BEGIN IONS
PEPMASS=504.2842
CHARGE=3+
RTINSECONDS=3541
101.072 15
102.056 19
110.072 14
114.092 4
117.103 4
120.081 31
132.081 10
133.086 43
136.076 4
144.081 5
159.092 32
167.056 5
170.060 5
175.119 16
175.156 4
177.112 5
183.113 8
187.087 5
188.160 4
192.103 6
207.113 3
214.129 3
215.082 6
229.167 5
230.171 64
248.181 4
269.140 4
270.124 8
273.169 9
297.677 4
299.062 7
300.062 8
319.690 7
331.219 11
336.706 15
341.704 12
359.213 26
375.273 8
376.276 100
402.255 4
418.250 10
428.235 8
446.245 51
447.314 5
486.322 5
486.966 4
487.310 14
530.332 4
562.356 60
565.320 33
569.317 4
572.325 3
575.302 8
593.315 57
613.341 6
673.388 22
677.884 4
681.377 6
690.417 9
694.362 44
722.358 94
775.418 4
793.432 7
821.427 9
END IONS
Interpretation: [+229.1629]-ESFEVQWK[+229.1629] (0.99)
PTMs: a TMT 6/10/11-plex tag on the N-terminus and a TMT 6/10/11-plex tag on K8; Elemental formula: C65[13C]8H109N13[15N]2O19; Precursor mass error: +4.9 ppm; Matched intensity: 71%; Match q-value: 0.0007; Protein: Titin (Ttn, A2ASS6); Precursor neutral mass: 1509.831 Da
Fragment ions:
Imm-Q	101.072
Imm-E	102.056
Imm-F	120.081
Imm-W	159.092
intact tag	230.171
y2-NH3++	273.169
a1	331.219
b1	359.213
y1	376.276
a2	418.250
b2-H2O	428.235
b2	446.245
y2	562.356
a3	565.320
b3-H2O	575.302
b3	593.315
y3-NH3	673.388
y3	690.417
a4	694.362
b4	722.358
a5	793.432
b5	821.427

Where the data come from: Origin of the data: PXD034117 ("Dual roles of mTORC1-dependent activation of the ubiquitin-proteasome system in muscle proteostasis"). Material from Mus musculus was analysed. Sample details: material: skeletal muscle. Protein cleavage by trypsin. Acquisition instrument: Q Exactive HF.